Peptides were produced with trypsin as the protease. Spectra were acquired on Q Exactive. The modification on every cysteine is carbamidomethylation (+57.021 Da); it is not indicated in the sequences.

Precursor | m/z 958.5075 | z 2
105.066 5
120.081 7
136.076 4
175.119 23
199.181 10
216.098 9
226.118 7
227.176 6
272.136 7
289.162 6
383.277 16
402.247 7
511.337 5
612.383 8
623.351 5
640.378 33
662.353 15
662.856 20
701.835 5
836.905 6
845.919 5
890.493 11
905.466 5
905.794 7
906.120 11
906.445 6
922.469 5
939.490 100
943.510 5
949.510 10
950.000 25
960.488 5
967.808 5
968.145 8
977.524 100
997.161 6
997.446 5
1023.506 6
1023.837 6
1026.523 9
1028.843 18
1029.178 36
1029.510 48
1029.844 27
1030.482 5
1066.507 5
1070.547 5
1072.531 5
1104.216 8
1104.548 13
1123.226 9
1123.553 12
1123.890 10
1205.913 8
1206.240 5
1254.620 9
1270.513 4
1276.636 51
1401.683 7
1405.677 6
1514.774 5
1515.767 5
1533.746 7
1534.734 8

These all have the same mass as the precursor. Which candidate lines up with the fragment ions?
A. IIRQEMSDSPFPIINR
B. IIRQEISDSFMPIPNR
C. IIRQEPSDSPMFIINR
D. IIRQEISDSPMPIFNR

Answer C: IIRQEPSDSPMFIINR.

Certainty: near certain
Assignments: 120.081 immonium F, 175.119 y1, 199.181 a2, 227.176 b2, 272.136 y2-NH3, 289.162 y2, 383.277 b3, 402.247 y3, 511.337 b4, 612.383 a5, 623.351 b5-NH3, 640.378 b5, 836.905 y14-NH3++, 890.493 y7, 922.469 b8-NH3, 939.490 b8, 949.510 p-H2O++, 950.000 p-NH3++, 977.524 y8, 1026.523 b9, 1254.620 b11, 1276.636 y11, 1401.683 b12, 1405.677 y12, 1514.774 b13, 1515.767 b13 M+1, 1533.746 y13